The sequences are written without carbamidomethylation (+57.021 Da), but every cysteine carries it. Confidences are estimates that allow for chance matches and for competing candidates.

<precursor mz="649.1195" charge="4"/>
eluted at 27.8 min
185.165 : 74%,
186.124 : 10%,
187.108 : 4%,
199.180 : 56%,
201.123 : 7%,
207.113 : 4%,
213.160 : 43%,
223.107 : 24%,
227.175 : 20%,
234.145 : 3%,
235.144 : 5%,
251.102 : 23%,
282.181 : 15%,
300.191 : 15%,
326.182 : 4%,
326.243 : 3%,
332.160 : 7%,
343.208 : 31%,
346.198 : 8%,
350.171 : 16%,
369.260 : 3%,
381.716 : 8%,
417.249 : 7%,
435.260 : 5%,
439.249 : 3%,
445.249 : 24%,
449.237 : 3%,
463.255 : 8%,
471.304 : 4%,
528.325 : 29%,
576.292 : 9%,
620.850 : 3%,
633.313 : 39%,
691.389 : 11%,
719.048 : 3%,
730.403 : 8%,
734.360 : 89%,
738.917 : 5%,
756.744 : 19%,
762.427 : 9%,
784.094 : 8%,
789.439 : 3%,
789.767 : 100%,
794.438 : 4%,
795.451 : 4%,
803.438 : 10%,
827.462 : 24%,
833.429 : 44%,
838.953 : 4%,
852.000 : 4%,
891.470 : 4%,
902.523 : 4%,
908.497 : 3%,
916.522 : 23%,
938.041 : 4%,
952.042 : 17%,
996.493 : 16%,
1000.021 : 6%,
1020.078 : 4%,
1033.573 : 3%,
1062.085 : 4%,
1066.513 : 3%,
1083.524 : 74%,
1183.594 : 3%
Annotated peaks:
343.208	y3
471.304	y4
528.325	y5
691.389	y6
346.198	y6++
762.427	y7
381.716	y7++
891.470	y8
730.403	y13++
1000.021	y18++
719.048	y19+++
756.744	y20+++
789.767	y21+++
827.462	y22+++
620.850	y22++++
227.175	b2
326.243	b3
738.917	b13++
852.000	b15++
916.522	b16++
952.042	b17++
1033.573	b18++
1062.085	b19++
326.182	y3-NH3
199.180	a2
369.260	int VIR
Putative peptide: LIVIRPQGQEGREILEAYGKPAR [near certain]
Formula: C115H193N35O33
Precursor mass error: -0.4 ppm
Bond coverage: 13 of 22
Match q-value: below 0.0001
Taxon: Aliivibrio salmonicida
Stretches of unproven order: P6-E10, G11-E13, P21-R23

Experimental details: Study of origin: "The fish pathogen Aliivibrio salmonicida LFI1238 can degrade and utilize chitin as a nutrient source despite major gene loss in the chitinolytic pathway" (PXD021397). Taxonomy: Aliivibrio salmonicida LFI1238. Sample conditions: strain: LFI1238; medium: minimal medium with 1% beta-chitin as sole carbon source; time: mid-exponential phase. Protease used: trypsin. Peptides were fragmented with HCD and the spectra were recorded on Q Exactive.